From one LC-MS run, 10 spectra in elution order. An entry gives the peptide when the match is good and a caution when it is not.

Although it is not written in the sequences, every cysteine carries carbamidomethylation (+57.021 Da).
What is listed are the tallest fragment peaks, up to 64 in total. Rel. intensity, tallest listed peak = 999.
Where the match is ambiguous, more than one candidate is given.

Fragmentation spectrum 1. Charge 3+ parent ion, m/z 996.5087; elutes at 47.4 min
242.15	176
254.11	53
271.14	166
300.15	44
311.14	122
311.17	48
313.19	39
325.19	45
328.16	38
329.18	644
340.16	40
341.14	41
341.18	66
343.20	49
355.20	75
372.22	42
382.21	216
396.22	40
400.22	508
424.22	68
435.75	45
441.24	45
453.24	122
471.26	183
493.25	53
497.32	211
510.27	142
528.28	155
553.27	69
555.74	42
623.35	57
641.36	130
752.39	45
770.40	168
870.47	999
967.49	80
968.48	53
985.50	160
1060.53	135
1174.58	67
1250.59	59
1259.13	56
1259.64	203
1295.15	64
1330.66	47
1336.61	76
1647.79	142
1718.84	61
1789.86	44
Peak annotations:
y4 497.32
y7 +GCR 870.47
y7++ 435.75
y8 +N[+0.9840] 985.50
y8++ 493.25
y23++ 1259.13
y27+++ 967.49
b3 +SLQ 329.18
b4 +A 400.22
b5 +A 471.26
b6 +G 528.28
b7 +L 641.36
b8 +E 770.40
y8-NH3 968.48
y9-NH3++ 553.27
b3-H2O 311.17
b4-H2O 382.21
b5-H2O 453.24
b6-H2O 510.27
b7-H2O 623.35
b8-H2O 752.39
a4 372.22
int. LQ 242.15
int. QAA 271.14
int. GLE 300.15
int. LQA 313.19
int. QAAG 328.16
Rank 1: SLQAAGLEVGSIQDVTPQAHN[+0.9840]GCRPPKR - 0.90
Bond coverage: 10 of 27; Neutral mass: 2986.504 Da; Residues whose order the peaks leave open: L2-Q3, V9-H20, G22-R24, P25-R28

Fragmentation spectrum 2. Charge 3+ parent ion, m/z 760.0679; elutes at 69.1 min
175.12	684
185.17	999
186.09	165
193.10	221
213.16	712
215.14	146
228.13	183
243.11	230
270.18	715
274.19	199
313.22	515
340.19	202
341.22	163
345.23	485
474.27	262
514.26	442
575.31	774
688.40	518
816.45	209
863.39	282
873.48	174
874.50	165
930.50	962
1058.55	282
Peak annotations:
y1 +R 175.12
y2 +V 274.19
y3 +A 345.23
y4 +E 474.27
y5 +T 575.31
y6 +L 688.40
y7 +Q 816.45
y8 +G 873.48
y9 +G 930.50
y10 +Q 1058.55
b2 +LV 213.16
b3 +G 270.18
b4 +A 341.22
a2 185.17
a4 313.22
int. QG 186.09
int. LT 215.14
int. VGA 228.13
int. QGG 243.11
Rank 1: LVGAPPGYIGYEQGGQLTEAVR with an M+3 precursor - 0.99
Bond coverage: 13 of 21; Neutral mass: 2277.182 Da (M+3 peak); Residues whose order the peaks leave open: L1-V2, P5-E12

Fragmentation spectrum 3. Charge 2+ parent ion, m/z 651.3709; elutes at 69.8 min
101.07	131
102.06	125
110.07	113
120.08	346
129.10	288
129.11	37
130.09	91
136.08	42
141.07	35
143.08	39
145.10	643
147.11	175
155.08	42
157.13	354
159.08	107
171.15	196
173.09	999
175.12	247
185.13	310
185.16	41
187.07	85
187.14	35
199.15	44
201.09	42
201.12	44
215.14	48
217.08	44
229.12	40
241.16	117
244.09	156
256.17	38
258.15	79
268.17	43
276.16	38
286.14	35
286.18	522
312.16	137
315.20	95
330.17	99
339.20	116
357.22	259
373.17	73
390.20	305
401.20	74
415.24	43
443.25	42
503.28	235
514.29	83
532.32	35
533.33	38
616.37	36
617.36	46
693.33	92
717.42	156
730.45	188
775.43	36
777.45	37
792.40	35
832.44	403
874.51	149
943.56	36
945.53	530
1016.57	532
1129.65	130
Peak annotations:
y1 +K 147.11
y2 +Q[+0.9840] 276.16
y3 +N 390.20
y4 +I 503.28
y5 +I 616.37
y6 +T 717.42
y7 +D 832.44
y8 +I 945.53
y9 +A 1016.57
y10 +I 1129.65
b2 +TA 173.09
b3 +I 286.18
b4 +A 357.22
y1-H2O 129.10
y1-NH3 130.09
y2-H2O 258.15
y3-NH3 373.17
b2-H2O 155.08
b3-H2O 268.17
b4-H2O 339.20
a2 145.10
int. AI-CO 157.13
int. AI 185.13
int. TI-CO 187.14
int. ID-CO 201.12
int. TI 215.14
int. DT 217.08
int. ID 229.12
int. NQ[+0.9840] 244.09
int. AIA 256.17
int. IDT-H2O 312.16
int. IDT 330.17
int. AIDT 401.20
int. IDTI 443.25
Rank 1: TAIAIDTIINQ[+0.9840]K - 0.98
Bond coverage: 10 of 11; Neutral mass: 1300.727 Da; Residues whose order the peaks leave open: T1-A2

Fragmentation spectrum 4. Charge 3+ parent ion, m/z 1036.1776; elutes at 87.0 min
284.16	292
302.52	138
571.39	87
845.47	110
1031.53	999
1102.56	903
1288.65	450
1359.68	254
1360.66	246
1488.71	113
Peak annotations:
y5 571.39
y7 +NC 845.47
y9 +GE 1031.53
y10 +A 1102.56
y11 +W 1288.65
y12 +A 1359.68
y13 +E 1488.71
b3-H2O 284.16
Rank 1: TTVTGIEM[+15.9949]FHKQLDEAWAGENCGLLLR with an M+1 precursor - 0.90
Bond coverage: 7 of 26; Neutral mass: 3105.511 Da (M+1 peak); Residues whose order the peaks leave open: T1-D14, G19-E20, N21-C22, G23-R27

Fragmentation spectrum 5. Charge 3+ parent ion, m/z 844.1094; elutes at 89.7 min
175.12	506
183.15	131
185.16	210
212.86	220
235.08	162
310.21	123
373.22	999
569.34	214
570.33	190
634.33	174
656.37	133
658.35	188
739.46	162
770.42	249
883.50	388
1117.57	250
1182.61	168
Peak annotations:
y1 +R 175.12
y3 +PT 373.22
y5 +PV 569.34
y6 +S 656.37
y7 +N 770.42
y8 +I 883.50
y10 +SM[+15.9949] 1117.57
b7 739.46
y11-CH4SO 1182.61
int. SM[+15.9949] 235.08
int. PVI 310.21
Rank 1: MAKPVIVATQMLESM[+15.9949]INSPVPTR with an M+1 precursor - 0.45; else MAKPVIVATQ[+0.9840]MLESM[+15.9949]INSPVPTR - 0.35; else MAKPVIVATQM[+15.9949]LESMINSPVPTR with an M+1 precursor - 0.05
Neutral mass: 2529.306 Da (M+1 peak)

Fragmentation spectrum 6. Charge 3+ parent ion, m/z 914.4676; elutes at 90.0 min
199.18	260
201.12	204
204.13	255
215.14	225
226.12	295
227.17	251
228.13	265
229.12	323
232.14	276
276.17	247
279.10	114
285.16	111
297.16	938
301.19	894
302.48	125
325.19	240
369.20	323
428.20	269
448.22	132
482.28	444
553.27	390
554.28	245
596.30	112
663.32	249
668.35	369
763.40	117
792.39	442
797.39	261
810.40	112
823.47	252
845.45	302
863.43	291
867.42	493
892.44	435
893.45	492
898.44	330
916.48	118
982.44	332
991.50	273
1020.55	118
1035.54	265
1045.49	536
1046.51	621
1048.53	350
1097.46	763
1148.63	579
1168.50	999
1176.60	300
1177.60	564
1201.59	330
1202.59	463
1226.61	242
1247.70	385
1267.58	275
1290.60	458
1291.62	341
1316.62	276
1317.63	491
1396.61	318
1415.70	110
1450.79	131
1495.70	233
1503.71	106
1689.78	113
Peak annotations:
y2 +GK 204.13
y3 +P 301.19
y4 +M[+15.9949] 448.22
y8 792.39
y9 +A 863.43
b2 +LL 227.17
b15 1450.79
y13-CH4SO 1226.61
a2 199.18
Rank 1: LLSSGPQAGLGEINLPAMQAGSSIM[+15.9949]PGK with an M+1 precursor - 0.45; else LLSSGPQAGLGEIN[+0.9840]LPAMQAGSSIM[+15.9949]PGK - 0.35; else LLSSGPQ[+0.9840]AGLGEINLPAMQAGSSIM[+15.9949]PGK - 0.10
The extra dalton could be deamidation or an isotope peak.
Neutral mass: 2740.381 Da (M+1 peak)

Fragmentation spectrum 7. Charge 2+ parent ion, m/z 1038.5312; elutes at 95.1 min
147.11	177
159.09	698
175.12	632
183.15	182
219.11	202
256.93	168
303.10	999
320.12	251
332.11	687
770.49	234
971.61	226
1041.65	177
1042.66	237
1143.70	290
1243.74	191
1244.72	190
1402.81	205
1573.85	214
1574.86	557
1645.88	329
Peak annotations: no assignments
Rank 1: no peptide assigned
Neutral mass: 2075.048 Da

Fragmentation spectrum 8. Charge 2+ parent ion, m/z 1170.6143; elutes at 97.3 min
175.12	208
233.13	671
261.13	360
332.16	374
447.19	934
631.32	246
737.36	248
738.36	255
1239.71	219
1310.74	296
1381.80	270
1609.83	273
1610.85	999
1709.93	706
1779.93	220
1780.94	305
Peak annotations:
y15 1609.83
y17 +AV 1779.93
b2 +M[+15.9949]L 261.13
b3 +A 332.16
b4 +D 447.19
b6 +LA 631.32
a2 233.13
y17 iso1 1780.94
Rank 1: M[+15.9949]LADLAVNDAATFTTLVETAKK with an M+1 precursor - 0.90
Bond coverage: 6 of 21; Neutral mass: 2339.214 Da (M+1 peak); Residues whose order the peaks leave open: M1-L2, N8-K22

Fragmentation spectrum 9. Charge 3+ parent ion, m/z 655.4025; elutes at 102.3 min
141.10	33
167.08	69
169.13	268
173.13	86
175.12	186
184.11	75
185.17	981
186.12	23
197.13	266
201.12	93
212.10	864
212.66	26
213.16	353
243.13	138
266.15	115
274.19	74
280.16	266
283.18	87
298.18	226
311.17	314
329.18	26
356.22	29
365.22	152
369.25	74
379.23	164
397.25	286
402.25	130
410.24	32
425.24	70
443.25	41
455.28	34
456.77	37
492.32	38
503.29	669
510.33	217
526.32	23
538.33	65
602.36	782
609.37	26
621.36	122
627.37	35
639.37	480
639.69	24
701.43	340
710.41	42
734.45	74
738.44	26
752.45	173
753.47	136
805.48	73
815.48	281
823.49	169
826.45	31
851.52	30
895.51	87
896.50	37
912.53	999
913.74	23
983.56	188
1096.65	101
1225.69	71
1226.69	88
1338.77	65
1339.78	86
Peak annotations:
y1 +R 175.12
y2 +V 274.19
y3 +Q 402.25
y4 +T 503.29
y5 +V 602.36
y6 +V 701.43
y7 +N 815.48
y8 +P 912.53
y8++ 456.77
y9 +A 983.56
y10 +L 1096.65
y11 +E 1225.69
y12 +I 1338.77
y8-NH3 895.51
int. PVT-H2O 280.16
int. PVT 298.18
int. PNV 311.17
int. VTQ 329.18
int. IEL 356.22
int. PVTV 397.25
int. PNVV 410.24
int. TVIE 443.25
int. VIEL 455.28
int. PVTVI 510.33
int. PVTVIE 639.37
y11 iso1 1226.69
y12 iso1 1339.78
Rank 1: LIPVTVIELAPNVVTQVR with an M+3 precursor - 0.99
Bond coverage: 12 of 17; Neutral mass: 1963.186 Da (M+3 peak); Residues whose order the peaks leave open: L1-V6

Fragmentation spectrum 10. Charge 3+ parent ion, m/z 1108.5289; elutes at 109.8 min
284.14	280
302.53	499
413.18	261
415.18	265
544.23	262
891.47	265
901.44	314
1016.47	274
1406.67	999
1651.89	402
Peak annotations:
y7 901.44
y8 +D 1016.47
y12 1406.67
b3 +MPW 415.18
int. PW 284.14
int. PWE 413.18
Rank 1: MPWELDGQTVALNMIDTPGHVDFTYEVSR with an M+2 precursor - 0.55
Neutral mass: 3322.565 Da (M+2 peak)

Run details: Sampled organism(s): Microbacterium sp. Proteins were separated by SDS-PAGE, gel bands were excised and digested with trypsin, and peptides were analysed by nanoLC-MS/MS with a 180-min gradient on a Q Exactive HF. Digest: trypsin. Run on Q Exactive HF.